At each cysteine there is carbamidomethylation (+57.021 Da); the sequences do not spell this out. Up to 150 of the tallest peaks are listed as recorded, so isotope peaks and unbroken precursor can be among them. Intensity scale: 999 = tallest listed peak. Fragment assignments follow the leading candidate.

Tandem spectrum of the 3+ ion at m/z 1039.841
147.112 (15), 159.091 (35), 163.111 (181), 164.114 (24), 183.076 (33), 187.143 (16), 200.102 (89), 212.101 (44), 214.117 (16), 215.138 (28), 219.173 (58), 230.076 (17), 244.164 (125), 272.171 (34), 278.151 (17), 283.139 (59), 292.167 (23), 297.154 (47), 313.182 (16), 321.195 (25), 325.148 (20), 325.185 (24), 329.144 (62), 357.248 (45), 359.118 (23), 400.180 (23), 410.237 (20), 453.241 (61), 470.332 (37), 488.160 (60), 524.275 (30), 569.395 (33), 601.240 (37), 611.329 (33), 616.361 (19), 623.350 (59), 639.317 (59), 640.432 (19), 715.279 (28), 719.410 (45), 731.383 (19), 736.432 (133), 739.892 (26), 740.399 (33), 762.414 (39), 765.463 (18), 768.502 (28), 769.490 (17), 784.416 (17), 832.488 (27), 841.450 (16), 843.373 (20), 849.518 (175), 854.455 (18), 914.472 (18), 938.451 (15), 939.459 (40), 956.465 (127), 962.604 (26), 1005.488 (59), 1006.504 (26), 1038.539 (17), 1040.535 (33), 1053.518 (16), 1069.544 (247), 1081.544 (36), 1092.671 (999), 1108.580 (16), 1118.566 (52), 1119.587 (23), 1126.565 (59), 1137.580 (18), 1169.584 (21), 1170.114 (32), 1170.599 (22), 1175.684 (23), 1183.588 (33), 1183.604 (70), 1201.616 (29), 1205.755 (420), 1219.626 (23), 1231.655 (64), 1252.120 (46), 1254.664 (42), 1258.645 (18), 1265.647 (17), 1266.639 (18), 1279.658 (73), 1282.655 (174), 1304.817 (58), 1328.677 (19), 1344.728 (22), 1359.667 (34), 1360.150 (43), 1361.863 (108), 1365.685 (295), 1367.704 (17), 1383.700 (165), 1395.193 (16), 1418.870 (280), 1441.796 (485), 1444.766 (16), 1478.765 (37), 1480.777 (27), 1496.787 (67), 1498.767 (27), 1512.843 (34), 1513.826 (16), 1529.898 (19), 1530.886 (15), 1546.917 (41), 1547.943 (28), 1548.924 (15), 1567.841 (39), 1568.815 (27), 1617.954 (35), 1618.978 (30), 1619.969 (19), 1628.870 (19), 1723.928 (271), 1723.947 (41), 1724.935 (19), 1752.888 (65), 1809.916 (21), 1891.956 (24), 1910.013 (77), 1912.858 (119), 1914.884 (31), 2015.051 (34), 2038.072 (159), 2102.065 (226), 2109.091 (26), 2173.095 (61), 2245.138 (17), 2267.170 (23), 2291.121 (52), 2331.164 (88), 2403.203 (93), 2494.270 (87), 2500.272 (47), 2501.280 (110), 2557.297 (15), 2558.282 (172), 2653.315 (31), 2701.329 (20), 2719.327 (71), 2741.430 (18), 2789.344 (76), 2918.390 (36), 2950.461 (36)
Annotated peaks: y1 +K at 147.112; y5 at 616.361; y6 +D at 731.383; y14 at 1628.870; y18 at 2015.051; y19^2 +M(ox) at 1081.544; y20 +E at 2291.121; y22 +PL at 2501.280; y23 +G at 2558.282; y23^2 at 1279.658; y24^2 +C at 1359.667; y25 +A at 2789.344; y25^2 at 1395.193; y26 +E at 2918.390; b2 +AQ at 200.102; b3 +E at 329.144; b4 +A at 400.180; y13-H2O^2 at 762.414; y15-H2O at 1723.947; y23-CH4SO at 2494.270; b2-NH3 at 183.076
Assignment: AQEACGPLEM(ox)DSALSVVQNLEKDLQEVK
ID confidence: 90%
Bond coverage: 12 of 27 | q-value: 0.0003 | Protein match: Talin-1 (TLN1, Q9Y490) | Protein's organism: Homo sapiens | Measured neutral mass: 3116.501 Da

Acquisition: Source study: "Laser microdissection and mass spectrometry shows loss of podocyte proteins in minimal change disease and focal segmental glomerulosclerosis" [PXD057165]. The biological source of the sample is Homo sapiens. Sample conditions: material: kidney glomeruli (laser-microdissected, FFPE biopsy); clinical group: primary focal segmental glomerulosclerosis. The proteins underwent trypsin digestion. Instrument of acquisition: Q Exactive.